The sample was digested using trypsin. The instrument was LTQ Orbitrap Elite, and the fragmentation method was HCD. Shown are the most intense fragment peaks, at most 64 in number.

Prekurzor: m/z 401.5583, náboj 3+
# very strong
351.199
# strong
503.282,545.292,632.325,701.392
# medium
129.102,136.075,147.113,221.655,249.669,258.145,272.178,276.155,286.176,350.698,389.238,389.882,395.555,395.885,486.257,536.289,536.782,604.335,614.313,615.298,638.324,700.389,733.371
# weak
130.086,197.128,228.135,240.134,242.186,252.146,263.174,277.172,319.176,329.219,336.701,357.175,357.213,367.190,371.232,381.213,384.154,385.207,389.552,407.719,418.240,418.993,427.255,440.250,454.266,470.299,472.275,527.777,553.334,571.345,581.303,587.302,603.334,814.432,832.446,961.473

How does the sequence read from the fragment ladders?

Precursor neutral mass is 1201.653 Da (m/z 401.5583, charge state 3+).

The y-ion series, read from the C-terminus, with a start of 19.018 (water plus a proton):
y1 147.113: +128.095 = K
y2 276.155: +129.042 = E
y3 389.238: +113.083 = L/I
y4 503.282: +114.044 = N
y5 632.325: +129.043 = E
y6 733.371: +101.046 = T
y7 832.446: +99.075 = V
y8 961.473: +129.027 = E
From the last y ion up to MH+: 241.19 = a mass that would fit K + L/I

b series | from N-terminus | start H+ (1.007):
b2 242.186: +241.179 = a mass that would fit K + L/I
b3 371.232: +129.046 = E
b4 470.299: +99.067 = V
b5 571.345: +101.046 = T
b6 700.389: +129.044 = E
b7 814.432: +114.043 = N
Step from the last b ion to MH+ less water: 370.22 = an unread stretch

Combined: <gap 241.179>EVTENLEK. These steps give only the mass of each gap. Each L may be isoleucine.

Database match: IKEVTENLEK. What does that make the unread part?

IK weighs 241.179, for the gap of 241.179.
The whole peptide comes to 1201.655 Da, against 1201.653 measured.

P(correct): 99%
Assignments: 147.113 y1, 276.155 y2, 389.238 y3, 503.282 y4, 252.146 y4^2, 632.325 y5, 733.371 y6, 367.190 y6^2, 832.446 y7, 961.473 y8, 545.292 y9^2, 242.186 b2, 371.232 b3, 470.299 b4, 571.345 b5, 286.176 b5^2, 700.389 b6, 350.698 b6^2, 814.432 b7, 407.719 b7^2, 129.102 y1-H2O, 130.086 y1-NH3, 258.145 y2-H2O, 486.257 y4-NH3, 614.313 y5-H2O, 615.298 y5-NH3, 536.289 y9-H2O^2, 536.782 y9-NH3^2, 553.334 b5-H2O, 277.172 b5-H2O^2, 395.555 p-H2O^3, 395.885 p-NH3^3, 228.135 NL internal, 357.175 ENL internal, 357.213 KEV internal